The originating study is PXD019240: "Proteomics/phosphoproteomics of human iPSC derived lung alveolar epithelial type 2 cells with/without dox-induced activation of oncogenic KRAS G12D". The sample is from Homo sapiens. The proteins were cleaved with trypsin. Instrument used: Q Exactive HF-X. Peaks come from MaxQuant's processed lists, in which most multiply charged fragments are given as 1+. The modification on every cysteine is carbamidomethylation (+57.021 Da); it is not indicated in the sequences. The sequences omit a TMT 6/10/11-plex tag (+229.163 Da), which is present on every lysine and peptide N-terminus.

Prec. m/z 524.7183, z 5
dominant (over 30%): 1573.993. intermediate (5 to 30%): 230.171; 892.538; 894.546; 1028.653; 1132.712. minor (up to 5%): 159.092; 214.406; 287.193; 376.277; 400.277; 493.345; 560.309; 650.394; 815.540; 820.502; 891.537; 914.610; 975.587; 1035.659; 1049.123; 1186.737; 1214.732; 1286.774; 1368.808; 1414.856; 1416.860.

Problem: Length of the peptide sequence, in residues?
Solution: Number of residues: 15.

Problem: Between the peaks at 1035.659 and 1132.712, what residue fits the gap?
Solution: It works out to 97.053, which fits proline (P) (residue mass 97.053).

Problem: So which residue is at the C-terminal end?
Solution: It is lysine (K).

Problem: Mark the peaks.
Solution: 376.28 [y1] | 1035.66 [y5] | 1132.71 [y6] | 815.54 [b3] | 914.61 [b4] | 1028.65 [b5] | 1214.73 [b6] | 1368.81 [b8-18] | 1186.74 [a6] | 159.09 [W immonium] | 230.17 [whole tag]

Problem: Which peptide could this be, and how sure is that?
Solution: EVKVNWATTPSSQKK [0.99]

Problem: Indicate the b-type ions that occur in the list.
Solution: b3, b4, b5 and b6.

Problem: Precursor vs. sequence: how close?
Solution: Theory gives m/z 524.7186; the error is then -0.6 ppm.

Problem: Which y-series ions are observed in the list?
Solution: y1, y5 and y6.

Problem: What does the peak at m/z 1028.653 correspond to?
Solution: What appears at m/z 1028.653 is b5, namely the first 5 residues (EVKVN), charge 1+.